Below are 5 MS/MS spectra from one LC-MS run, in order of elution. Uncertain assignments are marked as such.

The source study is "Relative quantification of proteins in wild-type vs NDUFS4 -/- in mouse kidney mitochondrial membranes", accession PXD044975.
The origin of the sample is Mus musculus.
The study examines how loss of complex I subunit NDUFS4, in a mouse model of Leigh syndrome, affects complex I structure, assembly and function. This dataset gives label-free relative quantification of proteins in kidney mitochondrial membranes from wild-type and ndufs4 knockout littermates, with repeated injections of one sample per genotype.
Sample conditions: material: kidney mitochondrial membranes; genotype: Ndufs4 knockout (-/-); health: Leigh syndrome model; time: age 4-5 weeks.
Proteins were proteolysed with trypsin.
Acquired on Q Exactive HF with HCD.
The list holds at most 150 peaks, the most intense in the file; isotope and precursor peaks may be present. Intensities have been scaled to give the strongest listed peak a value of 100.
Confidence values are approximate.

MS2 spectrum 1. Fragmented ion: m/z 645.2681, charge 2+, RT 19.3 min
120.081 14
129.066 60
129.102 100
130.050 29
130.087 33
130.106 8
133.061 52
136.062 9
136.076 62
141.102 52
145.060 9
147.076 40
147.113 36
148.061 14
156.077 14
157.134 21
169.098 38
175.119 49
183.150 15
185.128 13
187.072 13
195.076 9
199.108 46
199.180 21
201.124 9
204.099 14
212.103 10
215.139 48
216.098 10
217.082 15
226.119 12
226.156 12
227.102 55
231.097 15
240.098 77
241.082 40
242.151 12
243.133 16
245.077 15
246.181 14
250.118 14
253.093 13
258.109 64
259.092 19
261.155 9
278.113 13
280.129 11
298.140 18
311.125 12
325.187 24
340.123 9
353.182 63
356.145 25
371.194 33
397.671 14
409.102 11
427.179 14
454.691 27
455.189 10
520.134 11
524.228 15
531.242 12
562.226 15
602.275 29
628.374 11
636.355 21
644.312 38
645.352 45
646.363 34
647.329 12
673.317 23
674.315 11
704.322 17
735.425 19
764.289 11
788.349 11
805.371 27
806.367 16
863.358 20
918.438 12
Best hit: APEEVSDHNYE
Estimated confidence: 90%
Other contenders: n/a
Elemental formula: C54H76N14O23 | From protein: Delta(3,5)-Delta(2,4)-dienoyl-CoA isomerase, mitochondrial (Ech1, O35459) | Position in protein: 45-55 | Specificity: one end was not made by the enzyme
Annotation: 130.05 = y1-H2O; 136.08 = imm Y; 141.10 = a2; 148.06 = y1; 169.10 = b2; 280.13 = b3-H2O; 298.14 = b3; 311.13 = y2; 427.18 = b4; 562.23 = y4; 764.29 = y6; 863.36 = y7

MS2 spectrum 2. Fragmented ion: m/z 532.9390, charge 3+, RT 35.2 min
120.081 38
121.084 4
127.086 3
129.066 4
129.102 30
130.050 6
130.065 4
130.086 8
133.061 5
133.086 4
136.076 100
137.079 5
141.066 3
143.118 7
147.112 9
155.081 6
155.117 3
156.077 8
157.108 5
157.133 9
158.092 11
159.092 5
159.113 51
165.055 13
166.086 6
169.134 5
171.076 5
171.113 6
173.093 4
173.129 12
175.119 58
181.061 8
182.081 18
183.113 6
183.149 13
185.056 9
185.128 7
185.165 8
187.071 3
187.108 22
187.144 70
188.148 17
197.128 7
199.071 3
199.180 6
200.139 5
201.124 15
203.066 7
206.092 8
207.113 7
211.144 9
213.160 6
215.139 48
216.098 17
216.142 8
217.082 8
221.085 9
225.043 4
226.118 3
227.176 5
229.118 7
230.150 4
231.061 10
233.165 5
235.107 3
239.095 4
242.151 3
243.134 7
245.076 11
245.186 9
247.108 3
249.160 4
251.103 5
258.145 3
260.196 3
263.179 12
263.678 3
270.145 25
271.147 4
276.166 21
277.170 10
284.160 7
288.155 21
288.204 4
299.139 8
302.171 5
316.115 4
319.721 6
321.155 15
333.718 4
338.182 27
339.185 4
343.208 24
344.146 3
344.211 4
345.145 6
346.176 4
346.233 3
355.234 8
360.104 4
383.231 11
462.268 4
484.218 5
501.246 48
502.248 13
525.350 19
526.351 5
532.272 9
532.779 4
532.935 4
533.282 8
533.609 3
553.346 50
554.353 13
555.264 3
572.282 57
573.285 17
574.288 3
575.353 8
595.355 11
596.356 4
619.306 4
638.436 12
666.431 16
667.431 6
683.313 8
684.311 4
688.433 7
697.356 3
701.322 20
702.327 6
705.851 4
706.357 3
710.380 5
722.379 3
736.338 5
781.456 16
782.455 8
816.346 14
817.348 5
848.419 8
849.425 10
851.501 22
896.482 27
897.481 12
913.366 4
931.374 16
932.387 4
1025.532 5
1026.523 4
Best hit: SVRPLLDDEAYYR
Estimated confidence: 99%
Other contenders: n/a
Elemental formula: C71H109N19O23 | From protein: Carnitine O-palmitoyltransferase 1, muscle isoform (Cpt1b, Q924X2) | Position in protein: 191-203 | Specificity: one end was not made by the enzyme
Annotation: 136.08 = imm Y; 137.08 = imm Y iso1; 157.11 = y1-H2O; 158.09 = y1-NH3; 159.11 = a2; 175.12 = y1; 183.15 = internal PL-CO; 187.11 = b2; 199.18 = internal LL-CO; 201.12 = internal LD-CO; 203.07 = internal DD-CO; 207.11 = internal AY-CO; 211.14 = internal PL; 217.08 = internal DE-CO; 227.18 = internal LL; 229.12 = internal LD; 231.06 = internal DD; 235.11 = internal AY; 245.08 = internal DE; 316.12 = internal DEA; 321.16 = y2-NH3; 333.72 = b6++; 338.18 = y2; 339.19 = y2 iso1; 343.21 = b3; 344.15 = internal LDD; 344.21 = b3 iso1; 360.10 = internal DDE; 484.22 = y3-NH3; 501.25 = y3; 502.25 = y3 iso1; 525.35 = a5; 526.35 = a5 iso1; 532.94 = prec+++; 553.35 = b5; 554.35 = b5 iso1; 572.28 = y4; 573.29 = y4 iso1; 574.29 = y4 iso2; 638.44 = a6; 666.43 = b6; 667.43 = b6 iso1; 683.31 = y5-H2O; 684.31 = y5-H2O iso1; 701.32 = y5; 702.33 = y5 iso1; 705.85 = y11++; 706.36 = y11++ iso1; 781.46 = b7; 782.46 = b7 iso1; 816.35 = y6; 817.35 = y6 iso1; 896.48 = b8; 897.48 = b8 iso1; 913.37 = y7-H2O; 931.37 = y7; 1025.53 = b9

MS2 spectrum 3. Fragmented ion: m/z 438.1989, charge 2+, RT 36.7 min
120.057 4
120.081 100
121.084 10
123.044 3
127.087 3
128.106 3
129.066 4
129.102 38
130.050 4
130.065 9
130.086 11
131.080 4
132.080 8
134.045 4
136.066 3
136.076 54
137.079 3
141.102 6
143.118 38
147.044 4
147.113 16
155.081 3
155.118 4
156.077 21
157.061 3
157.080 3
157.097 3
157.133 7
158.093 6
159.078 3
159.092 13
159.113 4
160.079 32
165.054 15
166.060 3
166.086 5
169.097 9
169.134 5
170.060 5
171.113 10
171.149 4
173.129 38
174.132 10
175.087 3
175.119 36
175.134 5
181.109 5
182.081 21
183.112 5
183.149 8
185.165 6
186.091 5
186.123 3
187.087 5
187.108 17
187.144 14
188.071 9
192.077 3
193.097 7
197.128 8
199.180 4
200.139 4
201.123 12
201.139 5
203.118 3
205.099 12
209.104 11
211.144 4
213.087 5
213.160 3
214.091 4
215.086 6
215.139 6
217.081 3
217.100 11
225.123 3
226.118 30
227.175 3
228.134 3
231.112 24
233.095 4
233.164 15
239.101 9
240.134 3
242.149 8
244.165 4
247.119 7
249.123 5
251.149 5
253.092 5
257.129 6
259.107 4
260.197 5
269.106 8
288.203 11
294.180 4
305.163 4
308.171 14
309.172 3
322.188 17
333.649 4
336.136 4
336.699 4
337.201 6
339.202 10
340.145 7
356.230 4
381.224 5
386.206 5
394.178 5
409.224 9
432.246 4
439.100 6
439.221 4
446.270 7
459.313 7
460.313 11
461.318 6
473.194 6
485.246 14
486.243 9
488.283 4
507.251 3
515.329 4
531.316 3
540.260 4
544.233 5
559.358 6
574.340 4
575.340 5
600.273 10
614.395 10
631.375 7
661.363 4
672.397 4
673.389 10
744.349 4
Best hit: MTVAHMW
Estimated confidence: 80%
Other contenders: other [20%]
Annotation: 159.09 = imm W; 187.09 = y1-H2O; 205.10 = y1; 215.09 = b2-H2O; 233.10 = b2; 336.14 = y2; 473.19 = y3; 540.26 = b5; 544.23 = y4; 744.35 = y6

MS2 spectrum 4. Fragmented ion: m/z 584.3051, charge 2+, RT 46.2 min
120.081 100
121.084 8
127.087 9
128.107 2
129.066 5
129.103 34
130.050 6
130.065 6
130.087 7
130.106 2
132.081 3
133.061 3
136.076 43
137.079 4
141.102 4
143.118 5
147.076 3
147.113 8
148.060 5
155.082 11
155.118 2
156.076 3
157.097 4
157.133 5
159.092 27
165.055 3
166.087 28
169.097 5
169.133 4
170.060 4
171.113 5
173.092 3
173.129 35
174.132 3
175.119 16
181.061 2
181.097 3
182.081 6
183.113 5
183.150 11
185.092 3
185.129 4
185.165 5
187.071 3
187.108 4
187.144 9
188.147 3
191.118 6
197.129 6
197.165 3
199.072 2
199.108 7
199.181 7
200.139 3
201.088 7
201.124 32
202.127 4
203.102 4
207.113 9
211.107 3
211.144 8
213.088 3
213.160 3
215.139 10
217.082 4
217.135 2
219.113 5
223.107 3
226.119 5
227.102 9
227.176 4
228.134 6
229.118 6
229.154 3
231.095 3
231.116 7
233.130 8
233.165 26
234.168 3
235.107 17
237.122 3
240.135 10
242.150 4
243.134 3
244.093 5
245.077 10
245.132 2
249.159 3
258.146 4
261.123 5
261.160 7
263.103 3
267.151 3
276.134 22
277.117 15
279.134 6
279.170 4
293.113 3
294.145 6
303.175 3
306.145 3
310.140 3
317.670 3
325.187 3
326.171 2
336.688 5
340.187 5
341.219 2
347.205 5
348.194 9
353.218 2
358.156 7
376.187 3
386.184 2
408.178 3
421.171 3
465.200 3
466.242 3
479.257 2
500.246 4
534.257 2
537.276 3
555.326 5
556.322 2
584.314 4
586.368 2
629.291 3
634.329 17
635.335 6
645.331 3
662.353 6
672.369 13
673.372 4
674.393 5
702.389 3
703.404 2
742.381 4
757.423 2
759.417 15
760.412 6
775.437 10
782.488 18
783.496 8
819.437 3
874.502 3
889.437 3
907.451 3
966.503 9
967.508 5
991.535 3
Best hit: LFDANKAELF
Estimated confidence: 30%
Other contenders: other [70%]
Annotation: 120.08 = imm F; 121.08 = imm F iso1; 166.09 = y1; 233.17 = a2; 234.17 = a2 iso1; 261.16 = b2; 279.17 = y2; 348.19 = a3; 376.19 = b3; 742.38 = b7-H2O; 889.44 = b8; 907.45 = y8

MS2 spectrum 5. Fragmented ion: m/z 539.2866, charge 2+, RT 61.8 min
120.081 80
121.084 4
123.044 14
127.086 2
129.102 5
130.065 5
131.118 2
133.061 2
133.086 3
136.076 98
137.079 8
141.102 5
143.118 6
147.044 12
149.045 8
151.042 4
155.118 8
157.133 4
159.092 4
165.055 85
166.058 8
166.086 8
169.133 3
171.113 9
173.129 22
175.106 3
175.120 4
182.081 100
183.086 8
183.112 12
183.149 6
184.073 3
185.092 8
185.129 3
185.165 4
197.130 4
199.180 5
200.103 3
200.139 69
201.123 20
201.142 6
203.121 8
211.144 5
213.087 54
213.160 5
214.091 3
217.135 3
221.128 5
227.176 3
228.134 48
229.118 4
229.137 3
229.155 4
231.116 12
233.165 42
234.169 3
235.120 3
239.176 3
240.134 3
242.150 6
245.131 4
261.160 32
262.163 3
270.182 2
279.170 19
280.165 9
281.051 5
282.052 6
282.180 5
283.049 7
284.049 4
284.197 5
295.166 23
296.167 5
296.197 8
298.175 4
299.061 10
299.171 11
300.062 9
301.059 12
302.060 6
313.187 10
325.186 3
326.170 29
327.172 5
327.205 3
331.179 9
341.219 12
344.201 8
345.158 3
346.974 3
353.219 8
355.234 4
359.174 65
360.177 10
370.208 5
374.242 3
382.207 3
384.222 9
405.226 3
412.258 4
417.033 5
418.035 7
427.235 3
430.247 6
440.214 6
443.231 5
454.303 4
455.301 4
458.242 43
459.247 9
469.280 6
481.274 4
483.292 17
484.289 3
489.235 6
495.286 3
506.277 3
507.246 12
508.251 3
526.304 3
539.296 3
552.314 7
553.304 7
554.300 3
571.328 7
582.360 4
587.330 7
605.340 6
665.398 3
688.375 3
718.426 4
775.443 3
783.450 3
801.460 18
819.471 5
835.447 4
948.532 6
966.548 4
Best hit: NIMVIPDLY
Estimated confidence: 99%
Other contenders: n/a
Elemental formula: C50H80N10O14S | From protein: Glutamate dehydrogenase 1, mitochondrial (Glud1, P26443) | Position in protein: 421-429 | Specificity: one end was not made by the enzyme
Annotation: 136.08 = imm Y; 137.08 = imm Y iso1; 182.08 = y1; 183.09 = y1 iso1; 200.14 = a2; 201.14 = a2 iso1; 228.13 = b2; 229.14 = b2 iso1; 295.17 = y2; 296.17 = y2 iso1; 326.17 = internal IPD; 327.17 = internal IPD iso1; 331.18 = a3; 344.20 = internal IMV; 359.17 = b3; 360.18 = b3 iso1; 430.25 = a4; 458.24 = b4; 459.25 = b4 iso1; 489.24 = y4-H2O; 507.25 = y4; 508.25 = y4 iso1; 554.30 = b5-NH3; 571.33 = b5